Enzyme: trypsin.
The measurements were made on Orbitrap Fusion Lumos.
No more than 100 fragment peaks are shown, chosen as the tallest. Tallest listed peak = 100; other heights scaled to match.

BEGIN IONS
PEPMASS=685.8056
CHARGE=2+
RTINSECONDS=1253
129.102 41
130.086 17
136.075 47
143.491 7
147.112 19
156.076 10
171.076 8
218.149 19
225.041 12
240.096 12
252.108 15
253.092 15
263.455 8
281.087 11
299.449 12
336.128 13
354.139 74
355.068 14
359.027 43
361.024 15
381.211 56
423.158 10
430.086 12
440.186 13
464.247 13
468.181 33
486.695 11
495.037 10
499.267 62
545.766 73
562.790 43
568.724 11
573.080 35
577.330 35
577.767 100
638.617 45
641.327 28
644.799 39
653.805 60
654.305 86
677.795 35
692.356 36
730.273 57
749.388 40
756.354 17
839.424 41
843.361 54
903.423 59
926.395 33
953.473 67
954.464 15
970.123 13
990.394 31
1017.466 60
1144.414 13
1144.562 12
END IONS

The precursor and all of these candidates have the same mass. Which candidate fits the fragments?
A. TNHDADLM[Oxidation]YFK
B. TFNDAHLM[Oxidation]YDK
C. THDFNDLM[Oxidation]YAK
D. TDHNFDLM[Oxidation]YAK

Answer: D
b and y ions with a match: 3 for A, 1 for B, 10 for C and 13 for D.

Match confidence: 99%
What each peak is: 577.767 (y(9)++) | 654.305 (precursor-CH4SO++ isotope) | 354.139 (b(3)) | 545.766 (y(9)-CH4SO++) | 953.473 (y(8)-CH4SO) | 653.805 (precursor-CH4SO++) | 1017.466 (y(8)) | 903.423 (y(7)) | 730.273 (b(6)) | 381.211 (y(3)) | 843.361 (b(7)) | 136.075 (Y immonium) | 129.102 (y(1)-H2O) | 839.424 (y(7)-CH4SO) | 692.356 (y(6)-CH4SO) | 577.330 (y(5)-CH4SO) | 926.395 (b(8)-CH4SO) | 468.181 (b(4)) | 990.394 (b(8)) | 641.327 (y(5)) | 147.112 (y(1)) | 218.149 (y(2)) | 756.354 (y(6)) | 130.086 (y(1)-NH3) | 336.128 (b(3)-H2O) | 440.186 (a(4)) | 464.247 (y(4)-CH4SO) | 486.695 (b(8)-H2O++) | 568.724 (b(9)-NH3++)